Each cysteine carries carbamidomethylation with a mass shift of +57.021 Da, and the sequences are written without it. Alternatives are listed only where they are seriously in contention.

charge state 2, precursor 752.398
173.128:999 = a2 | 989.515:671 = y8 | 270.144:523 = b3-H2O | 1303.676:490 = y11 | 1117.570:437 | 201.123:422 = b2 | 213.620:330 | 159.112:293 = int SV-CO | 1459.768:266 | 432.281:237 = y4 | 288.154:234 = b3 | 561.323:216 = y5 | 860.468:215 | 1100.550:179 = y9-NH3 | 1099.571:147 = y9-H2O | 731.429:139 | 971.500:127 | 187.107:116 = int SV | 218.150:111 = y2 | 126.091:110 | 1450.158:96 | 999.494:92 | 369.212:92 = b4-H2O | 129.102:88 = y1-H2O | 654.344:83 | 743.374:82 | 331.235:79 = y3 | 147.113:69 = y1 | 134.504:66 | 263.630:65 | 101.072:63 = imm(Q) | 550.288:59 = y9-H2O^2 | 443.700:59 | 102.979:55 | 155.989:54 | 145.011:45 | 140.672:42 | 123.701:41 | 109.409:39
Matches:
1) SISVQQEK[Carbamyl]ETIAK - 0.90
Elemental formula: C63H110N18O24 | Theoretical neutral mass: 1502.7940 Da | Bond coverage: 8 of 12 | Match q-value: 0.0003 | Taxon: Mus musculus

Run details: The sample was taken from Mus musculus. Proteolysis was carried out with trypsin. Instrument: Q Exactive.